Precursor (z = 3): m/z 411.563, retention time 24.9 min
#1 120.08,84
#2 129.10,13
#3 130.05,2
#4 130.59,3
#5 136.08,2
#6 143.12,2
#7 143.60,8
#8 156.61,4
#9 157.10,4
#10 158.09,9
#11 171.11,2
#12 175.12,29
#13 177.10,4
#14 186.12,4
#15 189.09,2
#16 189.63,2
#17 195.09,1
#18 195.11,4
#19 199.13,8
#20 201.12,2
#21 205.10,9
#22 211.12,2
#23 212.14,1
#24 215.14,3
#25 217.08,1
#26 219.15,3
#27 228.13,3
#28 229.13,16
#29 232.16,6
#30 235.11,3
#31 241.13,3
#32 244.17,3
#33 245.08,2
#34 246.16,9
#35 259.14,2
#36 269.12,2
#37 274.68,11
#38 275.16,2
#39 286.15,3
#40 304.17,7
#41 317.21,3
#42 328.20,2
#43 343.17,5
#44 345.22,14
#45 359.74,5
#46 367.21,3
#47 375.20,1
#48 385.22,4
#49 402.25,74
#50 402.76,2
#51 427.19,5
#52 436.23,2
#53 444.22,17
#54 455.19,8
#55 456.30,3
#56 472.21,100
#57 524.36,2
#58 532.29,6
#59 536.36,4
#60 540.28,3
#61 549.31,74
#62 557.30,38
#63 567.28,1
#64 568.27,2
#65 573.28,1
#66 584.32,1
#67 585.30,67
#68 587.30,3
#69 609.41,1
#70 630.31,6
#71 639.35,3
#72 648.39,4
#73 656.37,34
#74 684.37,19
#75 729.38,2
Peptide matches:
1) REGELVFGVAR | 99%
PTMs: none; Chemical formula: C54H89N17O16; Calculated mass: 1231.6673 Da; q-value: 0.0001; Peptide ends: one end was not made by the enzyme; Stretches of unproven order: R1-E2
Fragment ions: 472.21 = b4+ | 120.08 = F immonium | 402.25 = y4+ | 549.31 = y5+ | 585.30 = b5+ | 557.30 = a5+ | 656.37 = a6+ | 175.12 = y1+ | 684.37 = b6+ | 444.22 = a4+ | 229.13 = y2-NH3+ | 345.22 = y3+ | 129.10 = internal-GV-CO | 246.16 = y2+ | 205.10 = internal-FG | 158.09 = y1-NH3+ | 455.19 = b4-NH3+ | 304.17 = internal-VFG | 532.29 = y5-NH3+ | 343.17 = b3+ | 385.22 = y4-NH3+ | 648.39 = y6+ | 157.10 = internal-GV | 177.10 = internal-FG-CO | 286.15 = b2+ | 228.13 = internal-GVA | 568.27 = b5-NH3+ | 143.12 = internal-VA-CO | 171.11 = internal-VA | 269.12 = b2-NH3+ | 328.20 = y3-NH3+ | 275.16 = y5++ | 375.20 = internal-FGVA | 567.28 = b5-H2O+

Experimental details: Sample details: organism: Alternaria alternata; material: resting conidia. The protease used was trypsin. Recorded on Q Exactive.